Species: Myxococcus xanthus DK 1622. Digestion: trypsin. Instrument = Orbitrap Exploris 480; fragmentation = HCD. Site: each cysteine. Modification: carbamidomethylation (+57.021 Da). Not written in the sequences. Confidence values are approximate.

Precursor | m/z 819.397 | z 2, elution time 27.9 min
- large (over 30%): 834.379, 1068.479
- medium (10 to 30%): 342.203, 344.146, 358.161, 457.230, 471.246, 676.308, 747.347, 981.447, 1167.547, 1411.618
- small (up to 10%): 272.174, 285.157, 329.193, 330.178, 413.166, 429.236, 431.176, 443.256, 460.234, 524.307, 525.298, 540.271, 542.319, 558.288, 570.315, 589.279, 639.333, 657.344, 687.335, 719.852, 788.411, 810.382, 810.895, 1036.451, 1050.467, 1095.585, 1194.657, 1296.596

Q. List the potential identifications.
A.
1) LLDEVSFSASEMGPR 99%

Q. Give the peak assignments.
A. 272.17 [y2] | 329.19 [y3] | 342.20 [b3] | 344.15 [int(DEV)] | 358.16 [int(LDE)] | 431.18 [int(DEVS)] | 457.23 [int(LDEV)] | 460.23 [y4] | 471.25 [b4] | 542.32 [a5] | 570.32 [b5] | 589.28 [y5] | 639.33 [b6-H2O] | 657.34 [b6] | 676.31 [y6] | 747.35 [y7] | 834.38 [y8] | 981.45 [y9] | 1050.47 [y10-H2O] | 1068.48 [y10] | 1167.55 [y11] | 1296.60 [y12] | 1411.62 [y13]

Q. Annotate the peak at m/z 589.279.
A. m/z 589.279 corresponds to y5, i.e. the last 5 residues (EMGPR), charge 1+.